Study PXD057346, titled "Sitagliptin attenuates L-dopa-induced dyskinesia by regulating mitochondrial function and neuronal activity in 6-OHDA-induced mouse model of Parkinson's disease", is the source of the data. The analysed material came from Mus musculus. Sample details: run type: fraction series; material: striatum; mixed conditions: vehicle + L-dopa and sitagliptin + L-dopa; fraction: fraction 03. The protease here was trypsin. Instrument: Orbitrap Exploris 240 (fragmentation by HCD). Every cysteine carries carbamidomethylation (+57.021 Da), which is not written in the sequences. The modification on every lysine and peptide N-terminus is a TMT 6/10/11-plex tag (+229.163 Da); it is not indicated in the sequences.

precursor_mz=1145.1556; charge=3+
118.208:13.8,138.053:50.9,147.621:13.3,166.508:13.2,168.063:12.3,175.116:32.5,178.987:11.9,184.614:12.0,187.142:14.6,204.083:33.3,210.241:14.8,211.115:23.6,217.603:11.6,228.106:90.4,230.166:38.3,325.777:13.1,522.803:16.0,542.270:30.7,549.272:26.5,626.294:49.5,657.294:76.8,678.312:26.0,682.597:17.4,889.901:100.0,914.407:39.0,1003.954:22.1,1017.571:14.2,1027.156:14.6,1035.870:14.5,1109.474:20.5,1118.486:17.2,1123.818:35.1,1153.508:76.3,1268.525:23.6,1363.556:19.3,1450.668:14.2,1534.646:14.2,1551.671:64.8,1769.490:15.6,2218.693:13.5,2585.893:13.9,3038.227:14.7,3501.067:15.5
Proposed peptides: {"M[+15.9949]NDDWAYGNDIDARPWDFQAEECTLR": "90%"}
Modified residues: oxidation on M1
Monoisotopic mass: 3432.4978 Da
Precursor mass error: -15.4 ppm
Backbone bonds with an ion: 9 of 25
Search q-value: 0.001
Source protein: Striatin-interacting proteins 2 (Strip2, Q8C9H6)
Observed mass: 3432.445 Da
Residues whose order the peaks leave open: M1-G8, N9-D10, I11-D12, A13-R14, P15-W16, F18-E21, C23-L25
Assigned peaks: 175.116 [y1] | 549.272 [y4] | 678.312 [y5] | 1153.508 [y9] | 1268.525 [y10] | 1551.671 [y12] | 889.901 [y14^2] | 1003.954 [y16^2] | 1118.486 [y18^2] | 1534.646 [y12-17] | 1109.474 [y18-18^2] | 542.270 [b3-64] | 657.294 [b4-64] | 914.407 [b6-64] | 1363.556 [b10-64] | 1123.818 [precursor-64^3] | 230.166 [cleaved tag]